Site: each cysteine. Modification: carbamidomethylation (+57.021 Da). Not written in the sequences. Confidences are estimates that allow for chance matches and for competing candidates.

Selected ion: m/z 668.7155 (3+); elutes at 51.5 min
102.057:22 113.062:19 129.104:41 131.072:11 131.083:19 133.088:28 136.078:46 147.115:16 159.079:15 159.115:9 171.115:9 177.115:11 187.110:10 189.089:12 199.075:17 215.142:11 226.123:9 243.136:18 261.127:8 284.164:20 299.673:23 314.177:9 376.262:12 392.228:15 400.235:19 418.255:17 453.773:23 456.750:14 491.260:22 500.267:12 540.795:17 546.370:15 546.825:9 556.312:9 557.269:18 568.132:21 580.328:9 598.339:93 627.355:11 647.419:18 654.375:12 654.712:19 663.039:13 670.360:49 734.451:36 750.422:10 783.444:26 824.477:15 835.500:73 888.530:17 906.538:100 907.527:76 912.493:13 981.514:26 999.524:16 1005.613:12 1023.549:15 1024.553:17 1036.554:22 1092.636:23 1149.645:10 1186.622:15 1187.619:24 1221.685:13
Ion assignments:
y1+: 147.115
y3+: 376.262
y5+: 546.370
y6+: 647.419
y7+: 734.451
y8+: 835.500
y8++: 418.255
y9+: 906.538
y9++: 453.773
y10+: 1005.613
y11+: 1092.636
y11++: 546.825
y12+: 1221.685
y16++: 824.477
b6+: 670.360
b7+: 783.444
b7++: 392.228
b8+: 912.493
b8++: 456.750
b9+: 999.524
b9++: 500.267
y1-H2O+: 129.104
y9-H2O+: 888.530
b9-H2O+: 981.514
b9-H2O++: 491.260
b10-H2O++: 540.795
parent-NH3+++: 663.039
int(TG-CO): 131.083
int(TG): 159.079
int(SV-CO): 159.115
int(VA): 171.115
int(SV): 187.110
int(TS): 189.089
int(LT): 215.142
int(EL): 243.136
int(AEL): 314.177
imm(E): 102.057
Peptide call: [Carbamyl]-ANKAELIESVATSTGLTKK (leaning)

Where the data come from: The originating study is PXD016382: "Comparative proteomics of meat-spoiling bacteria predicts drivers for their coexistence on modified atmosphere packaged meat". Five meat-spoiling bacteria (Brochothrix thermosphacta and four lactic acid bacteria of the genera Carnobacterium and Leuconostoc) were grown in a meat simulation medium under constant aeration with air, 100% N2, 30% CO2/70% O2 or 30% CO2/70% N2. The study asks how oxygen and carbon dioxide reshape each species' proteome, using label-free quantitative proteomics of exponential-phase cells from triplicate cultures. Sample details: material: bacterial cells; medium: meat simulation medium; time: exponential growth phase. Proteins were cut into peptides with trypsin. Acquired on Q Exactive HF-X with HCD.